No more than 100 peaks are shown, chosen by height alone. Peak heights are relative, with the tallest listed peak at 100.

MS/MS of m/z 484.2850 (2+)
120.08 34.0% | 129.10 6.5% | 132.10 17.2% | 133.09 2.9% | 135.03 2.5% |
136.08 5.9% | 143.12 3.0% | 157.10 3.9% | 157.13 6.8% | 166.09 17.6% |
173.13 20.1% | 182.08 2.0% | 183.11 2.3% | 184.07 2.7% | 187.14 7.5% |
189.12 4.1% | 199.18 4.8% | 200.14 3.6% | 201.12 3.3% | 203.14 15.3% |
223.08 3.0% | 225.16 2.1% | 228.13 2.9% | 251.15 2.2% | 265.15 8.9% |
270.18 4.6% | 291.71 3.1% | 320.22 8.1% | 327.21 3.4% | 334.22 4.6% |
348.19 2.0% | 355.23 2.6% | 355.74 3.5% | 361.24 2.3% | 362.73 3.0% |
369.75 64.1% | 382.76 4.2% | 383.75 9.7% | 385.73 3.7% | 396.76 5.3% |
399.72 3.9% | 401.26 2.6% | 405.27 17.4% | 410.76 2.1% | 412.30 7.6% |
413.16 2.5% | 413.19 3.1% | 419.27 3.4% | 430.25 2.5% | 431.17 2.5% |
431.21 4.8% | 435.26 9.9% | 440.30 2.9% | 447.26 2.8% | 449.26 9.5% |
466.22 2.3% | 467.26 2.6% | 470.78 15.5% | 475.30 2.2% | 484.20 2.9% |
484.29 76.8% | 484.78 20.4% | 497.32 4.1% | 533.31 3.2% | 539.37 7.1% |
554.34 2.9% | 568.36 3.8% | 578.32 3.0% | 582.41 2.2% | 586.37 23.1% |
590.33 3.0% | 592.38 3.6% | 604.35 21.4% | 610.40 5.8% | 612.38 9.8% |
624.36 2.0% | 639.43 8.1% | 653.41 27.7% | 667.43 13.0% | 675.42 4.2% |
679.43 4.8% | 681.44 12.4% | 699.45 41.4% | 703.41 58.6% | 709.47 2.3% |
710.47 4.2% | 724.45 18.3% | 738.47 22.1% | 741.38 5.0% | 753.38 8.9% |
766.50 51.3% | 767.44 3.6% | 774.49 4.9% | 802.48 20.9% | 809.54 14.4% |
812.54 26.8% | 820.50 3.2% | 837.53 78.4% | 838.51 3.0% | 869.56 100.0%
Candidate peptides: {"KQYLAVVF": "good"}
Modified residues: none
Calculated monoisotopic mass: 966.5539 Da
Error: +1.6 ppm
Intensity explained: 17%
Bonds covered: 4 of 7
Taxon: Homo sapiens
Marked peaks: imm F at 120.08 | imm Y at 136.08 | y1 at 166.09 | y2 at 265.15 | y4 at 435.26 | b4 at 533.31 | b5 at 604.35 | a6 at 675.42 | b6 at 703.41 | a7 at 774.49 | b7 at 802.48

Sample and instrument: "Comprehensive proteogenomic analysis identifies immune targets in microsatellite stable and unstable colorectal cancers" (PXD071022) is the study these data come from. Biological source: Homo sapiens. Sample details: material: primary tumor tissue (colon); clinical group: colorectal adenocarcinoma; extract: HLA class I peptides (W6/32 immunoprecipitation). Was there a digestion step? No, the peptides were measured without protease treatment. The instrument was Orbitrap Ascend.